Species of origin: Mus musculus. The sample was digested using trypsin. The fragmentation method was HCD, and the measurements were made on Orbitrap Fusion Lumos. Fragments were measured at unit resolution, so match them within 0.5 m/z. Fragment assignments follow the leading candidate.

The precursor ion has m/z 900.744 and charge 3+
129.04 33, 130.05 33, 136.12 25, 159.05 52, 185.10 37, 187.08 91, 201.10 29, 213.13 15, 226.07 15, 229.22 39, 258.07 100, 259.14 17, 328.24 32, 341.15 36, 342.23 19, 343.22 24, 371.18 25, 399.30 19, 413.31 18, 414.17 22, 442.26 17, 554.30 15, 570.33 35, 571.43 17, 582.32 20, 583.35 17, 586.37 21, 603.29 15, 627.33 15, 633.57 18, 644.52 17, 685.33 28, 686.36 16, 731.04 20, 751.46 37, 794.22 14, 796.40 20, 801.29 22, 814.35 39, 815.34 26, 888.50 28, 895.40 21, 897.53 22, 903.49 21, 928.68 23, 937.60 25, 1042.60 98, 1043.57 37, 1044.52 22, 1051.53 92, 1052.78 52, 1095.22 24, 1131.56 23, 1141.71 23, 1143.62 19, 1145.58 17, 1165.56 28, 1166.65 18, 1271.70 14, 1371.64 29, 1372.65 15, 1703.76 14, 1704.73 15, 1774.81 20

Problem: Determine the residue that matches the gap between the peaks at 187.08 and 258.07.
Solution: The residue matching the gap of 70.99 is alanine (A), residue mass 71.04.

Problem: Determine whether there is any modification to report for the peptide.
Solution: No, nothing to report.

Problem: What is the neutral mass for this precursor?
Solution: First m/z − 1.00728, then × 3: 2699.210 Da.

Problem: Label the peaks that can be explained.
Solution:
- y3 +HGK, 341.15
- y4 +T, 442.26
- y5 +Q, 570.33
- y6 +D, 685.33
- y7 +E, 814.35
- y9 +DI, 1042.60
- y12 +DDV, 1371.64
- y15 +GFQ, 1703.76
- y16 +A, 1774.81
- y17++ +V, 937.60
- y19++ +PM, 1051.53
- y22++ +GGN, 1165.56
- b2 +GE, 187.08
- b3 +A, 258.07
- b4 +L, 371.18
- b9++, 414.17
- y1-H2O, 129.04
- y7-H2O, 796.40
- y17-H2O++, 928.68
- b7-NH3, 582.32
- a2, 159.05
- a4 or y6++, 343.22
- y5 M+1, 571.43
- y6 M+1, 686.36
- y7 M+1, 815.34
- y9 M+1, 1043.57
- y12 M+1, 1372.65
- y15 M+1, 1704.73

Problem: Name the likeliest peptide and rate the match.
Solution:
  GEALGGNPMVAGFQDDVDIEDQTHGK, confident

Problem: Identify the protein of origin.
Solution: Rab-like protein 6 (Rabl6, Q5U3K5), residues 441 to 466.

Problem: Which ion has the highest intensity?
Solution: For m/z 258.07, the assignment is b3: the first 3 residues (GEA), charge 1+.

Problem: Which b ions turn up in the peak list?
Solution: b2, b3, b4 and b9.

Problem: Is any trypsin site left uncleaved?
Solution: No missed sites.